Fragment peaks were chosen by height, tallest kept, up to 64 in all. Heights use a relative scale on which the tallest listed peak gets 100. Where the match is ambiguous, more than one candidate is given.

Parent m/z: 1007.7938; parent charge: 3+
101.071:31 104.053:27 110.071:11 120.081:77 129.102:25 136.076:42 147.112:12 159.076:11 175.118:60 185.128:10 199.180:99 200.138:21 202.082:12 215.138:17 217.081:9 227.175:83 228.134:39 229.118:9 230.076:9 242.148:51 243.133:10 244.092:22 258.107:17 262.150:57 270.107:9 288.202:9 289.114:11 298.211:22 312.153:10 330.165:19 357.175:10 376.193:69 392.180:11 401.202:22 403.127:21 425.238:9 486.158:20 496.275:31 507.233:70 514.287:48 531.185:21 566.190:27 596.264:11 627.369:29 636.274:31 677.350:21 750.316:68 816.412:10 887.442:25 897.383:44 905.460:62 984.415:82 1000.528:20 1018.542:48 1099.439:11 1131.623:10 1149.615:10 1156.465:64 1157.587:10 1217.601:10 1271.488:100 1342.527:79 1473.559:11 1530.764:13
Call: LLASEIYDILQSSNMADGDSFNEMNSR picked at isotope +1 (prob. 0.90)
Mods: none
Formula: C126H198N34O48S2
Explained intensity: 83%
Protein match: Armadillo repeat-containing protein 1 (ARMC1, Q9NVT9)
Species: Homo sapiens
Neutral mass: 3020.360 Da (M+1 peak)
Matched peaks:
- 101.07: Imm-Q
- 104.05: Imm-M
- 120.08: Imm-F
- 136.08: Imm-Y
- 159.08: int(AS)
- 175.12: y1
- 185.13: int(LA)
- 199.18: a2
- 202.08: int(SN)
- 215.14: int(EI-CO)
- 217.08: int(SE)
- 227.18: b2
- 229.12: int(DI)
- 242.15: int(LQ)
- 243.13: int(EI)
- 244.09: int(NE)
- 262.15: y2
- 289.11: int(SSN)
- 298.21: b3
- 312.15: int(SEI-H2O)
- 330.17: int(SEI)
- 376.19: y3
- 392.18: int(IYD)
- 401.20: int(LASE)
- 496.28: b5-H2O
- 507.23: y4
- 514.29: b5
- 627.37: b6
- 636.27: y5
- 750.32: y6
- 887.44: b8-H2O
- 897.38: y7
- 905.46: b8
- 984.42: y8
- 1000.53: b9-H2O
- 1018.54: b9
- 1099.44: y9
- 1131.62: b10
- 1156.47: y10
- 1271.49: y11
- 1342.53: y12
- 1473.56: y13
- 1530.76: b14-NH3

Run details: Source organism: Homo sapiens. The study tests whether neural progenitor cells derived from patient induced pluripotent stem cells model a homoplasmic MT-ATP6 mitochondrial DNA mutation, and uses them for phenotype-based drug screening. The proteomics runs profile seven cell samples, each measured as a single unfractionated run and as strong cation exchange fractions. Recorded for this sample: method: strong cation exchange fractionation; extract: strong cation exchange peptide fraction; fraction: SCX fraction X. Digestion: trypsin. For these spectra the fragmentation method was HCD.